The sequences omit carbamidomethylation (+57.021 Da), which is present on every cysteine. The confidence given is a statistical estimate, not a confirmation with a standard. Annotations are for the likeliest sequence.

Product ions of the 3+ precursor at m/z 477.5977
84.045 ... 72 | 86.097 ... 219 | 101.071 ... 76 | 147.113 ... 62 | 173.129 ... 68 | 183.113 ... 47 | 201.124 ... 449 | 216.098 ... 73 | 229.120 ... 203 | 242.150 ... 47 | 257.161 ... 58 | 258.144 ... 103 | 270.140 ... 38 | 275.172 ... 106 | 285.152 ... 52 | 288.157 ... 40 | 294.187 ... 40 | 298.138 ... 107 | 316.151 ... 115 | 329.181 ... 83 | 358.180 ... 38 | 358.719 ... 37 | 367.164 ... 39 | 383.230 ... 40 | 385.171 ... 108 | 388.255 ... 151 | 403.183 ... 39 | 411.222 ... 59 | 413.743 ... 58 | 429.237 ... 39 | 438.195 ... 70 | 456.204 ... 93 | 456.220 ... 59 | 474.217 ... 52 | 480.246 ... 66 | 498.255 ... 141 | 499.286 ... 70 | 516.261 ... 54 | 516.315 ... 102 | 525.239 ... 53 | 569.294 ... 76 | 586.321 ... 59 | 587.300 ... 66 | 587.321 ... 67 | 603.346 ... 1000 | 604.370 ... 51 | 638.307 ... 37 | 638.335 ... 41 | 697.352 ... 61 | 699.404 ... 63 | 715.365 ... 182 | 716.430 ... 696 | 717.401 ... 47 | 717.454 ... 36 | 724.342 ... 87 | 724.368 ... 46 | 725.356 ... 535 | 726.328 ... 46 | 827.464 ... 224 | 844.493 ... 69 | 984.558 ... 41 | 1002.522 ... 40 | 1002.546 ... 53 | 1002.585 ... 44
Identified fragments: [(603.346, "y5"), (716.430, "y6"), (201.124, "a2"), (827.464, "y7-NH3"), (86.097, "imm. L/I"), (229.120, "b2"), (715.365, "b7"), (388.255, "y3"), (498.255, "b5-H2O"), (316.151, "b3"), (298.138, "b3-H2O"), (275.172, "y2"), (258.144, "y2-NH3"), (516.315, "y4"), (329.181, "internal QLS"), (101.071, "imm. Q"), (569.294, "b6-H2O"), (216.098, "internal SQ"), (84.045, "imm. Q-NH3"), (499.286, "y4-NH3"), (844.493, "y7"), (587.300, "b6"), (699.404, "y6-NH3"), (147.113, "y1"), (697.352, "b7-H2O"), (586.321, "y5-NH3"), (411.222, "b4-H2O"), (257.161, "y2-H2O"), (413.743, "y7-H2O++"), (516.261, "b5"), (1002.546, "y9"), (242.150, "internal QL"), (984.558, "y9-H2O"), (288.157, "a3"), (429.237, "b4"), (403.183, "internal DSLS"), (358.719, "y6++")]
Best hit: IDSLSAQLSQLQK
Estimated confidence: 99%
Other candidates: n/a
Mods: none; Formula: C61H107N17O22; Precursor mass error: -4.5 ppm; Protein match: Prelamin-A/C (LMNA, P02545); Position in protein: 299-311; Protein's organism: Homo sapiens; Order taken from the database: I1-D2

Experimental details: Source organism: Homo sapiens. enzyme=trypsin. Instrument for these spectra: TripleTOF 5600.